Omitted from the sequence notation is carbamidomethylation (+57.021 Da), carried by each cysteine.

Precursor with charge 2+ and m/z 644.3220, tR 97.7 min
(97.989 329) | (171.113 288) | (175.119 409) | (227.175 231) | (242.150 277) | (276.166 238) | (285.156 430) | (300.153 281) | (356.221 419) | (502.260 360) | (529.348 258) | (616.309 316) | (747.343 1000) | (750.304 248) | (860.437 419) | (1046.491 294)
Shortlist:
1. GALGELMNPETR, probability 99%
Modifications: none
Elemental formula: C53H90N16O19S
Precursor error: +0.4 ppm
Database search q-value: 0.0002
Protein match: Mitochondrial import inner membrane translocase subunit TIM23 (timm-23, Q9XVQ2)
Neutral mass: 1286.629 Da
Residues the ladder does not order: G1-L3, G4-E5, P9-E10
Identified fragments:
171.113 int(LG)
175.119 y1
242.150 b3
276.166 y2
300.153 int(LGE)
502.260 y4
616.309 y5
747.343 y6
860.437 y7
1046.491 y9

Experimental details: Organism(s): Caenorhabditis elegans. The sample: material: whole animals, neuronal proteins labelled by TurboID; genotype: pkc-1(nj3) loss of function; pan-neuronal TurboID; time: young adult; extract: streptavidin-enriched proteins, total peptides. Protease: trypsin. Acquisition: HCD on Q Exactive HF.